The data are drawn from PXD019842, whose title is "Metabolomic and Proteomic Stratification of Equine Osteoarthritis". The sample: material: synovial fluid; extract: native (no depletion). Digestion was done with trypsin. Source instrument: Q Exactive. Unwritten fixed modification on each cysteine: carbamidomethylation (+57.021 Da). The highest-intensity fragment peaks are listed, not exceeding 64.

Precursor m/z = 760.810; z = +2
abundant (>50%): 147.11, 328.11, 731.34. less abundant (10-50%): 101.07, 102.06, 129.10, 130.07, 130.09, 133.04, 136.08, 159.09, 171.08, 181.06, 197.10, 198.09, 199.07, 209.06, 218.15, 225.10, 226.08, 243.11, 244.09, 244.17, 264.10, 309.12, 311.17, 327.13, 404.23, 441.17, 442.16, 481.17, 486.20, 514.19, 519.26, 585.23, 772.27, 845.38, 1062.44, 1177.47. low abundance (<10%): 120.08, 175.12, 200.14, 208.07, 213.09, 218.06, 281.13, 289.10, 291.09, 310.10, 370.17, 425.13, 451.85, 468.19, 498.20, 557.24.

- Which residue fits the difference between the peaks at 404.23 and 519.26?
  The gap is 115.03, which matches aspartate (D), residue mass 115.03.

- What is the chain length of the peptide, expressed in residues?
  Length: 13 residues.

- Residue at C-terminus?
  Lysine (K)

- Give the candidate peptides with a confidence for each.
  - QNTDGCNPDDWAK, probability 99%

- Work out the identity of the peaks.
  y6+ 731.34
internal-PDD 328.11
y1+ 147.11
y1-H2O+ 129.10
b2-NH3+ 226.08
y3+ 404.23
y2+ 218.15
immonium W 159.09
y1-NH3+ 130.09
y4+ 519.26
y7+ 845.38
a1+ 101.07
b2-H2O+ 225.10
b3-NH3+ 327.13
y9+ 1062.44
immonium C(cam) 133.04
b4-NH3+ 442.16
y10+ 1177.47
internal-PDDW 514.19
b2+ 243.11
internal-PDDWA 585.23
b7-H2O+ 772.27
b4-H2O+ 441.17
b5-H2O+ 498.20
y2-H2O+ 200.14
internal-PD 213.09
internal-GC 218.06

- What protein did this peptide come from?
  Serotransferrin (TF, A0A5F5PPA5), residues 571 to 583.

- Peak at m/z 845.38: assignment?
  Peak m/z 845.38 -> y7+: the last 7 residues (NPDDWAK), charge 1+.

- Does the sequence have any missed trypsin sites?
  Count: 0.